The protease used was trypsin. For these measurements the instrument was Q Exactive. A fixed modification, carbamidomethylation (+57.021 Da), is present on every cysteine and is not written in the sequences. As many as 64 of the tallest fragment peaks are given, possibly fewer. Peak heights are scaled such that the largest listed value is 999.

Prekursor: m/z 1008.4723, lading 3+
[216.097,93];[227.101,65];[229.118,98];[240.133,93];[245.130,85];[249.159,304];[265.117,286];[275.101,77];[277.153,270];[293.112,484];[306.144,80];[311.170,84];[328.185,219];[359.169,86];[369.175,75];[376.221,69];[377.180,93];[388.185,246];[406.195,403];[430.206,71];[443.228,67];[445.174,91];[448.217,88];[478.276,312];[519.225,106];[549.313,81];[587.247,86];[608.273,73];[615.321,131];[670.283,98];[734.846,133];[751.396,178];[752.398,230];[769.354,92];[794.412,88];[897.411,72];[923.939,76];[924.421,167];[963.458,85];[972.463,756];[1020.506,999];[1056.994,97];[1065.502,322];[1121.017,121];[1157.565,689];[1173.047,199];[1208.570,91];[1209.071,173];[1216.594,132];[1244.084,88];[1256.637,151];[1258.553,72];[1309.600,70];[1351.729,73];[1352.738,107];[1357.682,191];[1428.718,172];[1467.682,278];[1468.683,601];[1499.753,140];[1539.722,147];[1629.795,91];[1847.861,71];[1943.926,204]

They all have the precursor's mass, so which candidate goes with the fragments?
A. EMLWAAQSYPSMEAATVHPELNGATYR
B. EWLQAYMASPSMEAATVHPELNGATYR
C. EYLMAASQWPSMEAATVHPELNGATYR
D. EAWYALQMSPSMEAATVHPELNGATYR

EYLMAASQWPSMEAATVHPELNGATYR (C). Number of matched b and y ions: 10 for A, 10 for B, 18 for C and 10 for D.

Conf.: 0.99
Fragment annotation: {"794.41": "y7", "1020.51": "y9", "1157.57": "y10", "1256.64": "y11", "1357.68": "y12", "1428.72": "y13", "1499.75": "y14", "923.94": "y17^2", "1943.93": "y18", "972.46": "y18^2", "1065.50": "y19^2", "1173.05": "y21^2", "1208.57": "y22^2", "1244.08": "y23^2", "1309.60": "y24^2", "293.11": "b2", "406.20": "b3", "608.27": "b5", "963.46": "y18-H2O^2", "1056.99": "y19-NH3^2", "1121.02": "y20-NH3^2", "275.10": "b2-H2O", "388.19": "b3-H2O", "519.23": "b4-H2O", "265.12": "a2", "216.10": "internal SQ", "227.10": "internal PE", "245.13": "internal LM", "249.16": "internal YL-CO", "277.15": "internal YL", "445.17": "internal PSME", "587.25": "internal PSMEAA", "1209.07": "y22^2 isotope"}